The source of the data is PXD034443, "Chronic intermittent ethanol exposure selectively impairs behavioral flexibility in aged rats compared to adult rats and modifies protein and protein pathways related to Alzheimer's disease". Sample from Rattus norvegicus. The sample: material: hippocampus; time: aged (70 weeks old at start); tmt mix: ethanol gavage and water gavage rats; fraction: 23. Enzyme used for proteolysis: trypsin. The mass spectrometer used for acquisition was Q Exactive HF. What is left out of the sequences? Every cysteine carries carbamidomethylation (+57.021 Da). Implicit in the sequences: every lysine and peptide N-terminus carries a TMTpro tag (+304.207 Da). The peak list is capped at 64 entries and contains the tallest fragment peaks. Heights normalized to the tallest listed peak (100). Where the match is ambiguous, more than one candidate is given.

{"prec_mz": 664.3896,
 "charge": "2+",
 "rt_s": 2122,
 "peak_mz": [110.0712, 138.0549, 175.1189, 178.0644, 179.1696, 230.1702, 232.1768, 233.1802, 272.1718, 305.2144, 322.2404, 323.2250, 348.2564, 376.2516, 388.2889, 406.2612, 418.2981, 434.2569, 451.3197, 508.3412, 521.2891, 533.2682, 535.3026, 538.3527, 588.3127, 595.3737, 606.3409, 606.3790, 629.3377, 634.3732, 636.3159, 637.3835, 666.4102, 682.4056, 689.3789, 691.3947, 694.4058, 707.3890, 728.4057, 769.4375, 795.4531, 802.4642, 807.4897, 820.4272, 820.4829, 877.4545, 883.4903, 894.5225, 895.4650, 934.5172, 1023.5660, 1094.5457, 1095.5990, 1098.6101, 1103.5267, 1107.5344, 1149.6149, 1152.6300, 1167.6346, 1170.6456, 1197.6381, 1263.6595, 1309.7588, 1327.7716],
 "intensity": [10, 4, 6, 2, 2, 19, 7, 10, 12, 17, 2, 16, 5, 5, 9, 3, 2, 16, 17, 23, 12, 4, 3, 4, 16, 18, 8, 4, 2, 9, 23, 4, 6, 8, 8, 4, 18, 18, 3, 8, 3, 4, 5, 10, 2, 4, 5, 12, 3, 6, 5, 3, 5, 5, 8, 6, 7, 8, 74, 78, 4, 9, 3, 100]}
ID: ESIGEGK, probability 99%
Mods: only the fixed ones
Formula: C45[13C]14H100N10[15N]4O19
Calculated monoisotopic mass: 1326.7640 Da
Error: +0.5 ppm
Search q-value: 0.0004
From protein: Myelin-oligodendrocyte glycoprotein (Mog, Q63345)
Neutral mass: 1326.765 Da
Order not fixed by the main ion series: none
Fragment matches: 451.3197 [y1], 508.3412 [y2], 637.3835 [y3], 694.4058 [y4], 807.4897 [y5], 894.5225 [y6], 434.2569 [b1], 521.2891 [b2], 634.3732 [b3], 691.3947 [b4], 877.4545 [b6], 406.2612 [a1], 606.3790 [a3], 1327.7716 [precursor], 305.2144 [intact tag]